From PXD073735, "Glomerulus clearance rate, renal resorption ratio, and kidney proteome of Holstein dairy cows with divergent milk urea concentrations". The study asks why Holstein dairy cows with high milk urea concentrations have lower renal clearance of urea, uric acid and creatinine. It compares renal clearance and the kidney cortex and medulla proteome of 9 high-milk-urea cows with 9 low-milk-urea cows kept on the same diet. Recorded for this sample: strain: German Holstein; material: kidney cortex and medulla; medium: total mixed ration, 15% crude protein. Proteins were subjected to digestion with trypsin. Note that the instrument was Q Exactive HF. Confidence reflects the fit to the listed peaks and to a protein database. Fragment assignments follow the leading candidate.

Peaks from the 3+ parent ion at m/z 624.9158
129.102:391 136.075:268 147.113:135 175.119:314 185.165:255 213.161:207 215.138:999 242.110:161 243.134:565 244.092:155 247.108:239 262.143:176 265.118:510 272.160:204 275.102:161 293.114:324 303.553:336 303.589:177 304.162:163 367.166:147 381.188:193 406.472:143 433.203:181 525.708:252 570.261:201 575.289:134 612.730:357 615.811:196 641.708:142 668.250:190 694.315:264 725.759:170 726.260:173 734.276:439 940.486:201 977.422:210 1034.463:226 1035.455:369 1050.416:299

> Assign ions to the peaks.
136.08 -> immonium Y | 175.12 -> y_1 | 265.12 -> a_2 | 275.10 -> b_2-H2O | 293.11 -> b_2 | 304.16 -> y_2 | 367.17 -> y_5++ | 433.20 -> y_3 | 525.71 -> y_8++ | 570.26 -> y_4 | 612.73 -> y_9++ | 668.25 -> y_10-H2O++ | 725.76 -> y_11-NH3++ | 726.26 -> y_11-NH3++ isotope | 734.28 -> y_11++ | 1050.42 -> y_8

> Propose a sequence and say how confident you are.
EYINEC(+71.04)DSDYHEER, 99%

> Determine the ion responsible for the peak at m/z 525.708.
m/z 525.708: y_8++, the last 8 residues (DSDYHEER), charge 2+.

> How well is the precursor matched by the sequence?
The error is -0.7 ppm, given a calculated m/z of 624.9162.

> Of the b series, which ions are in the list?
b2.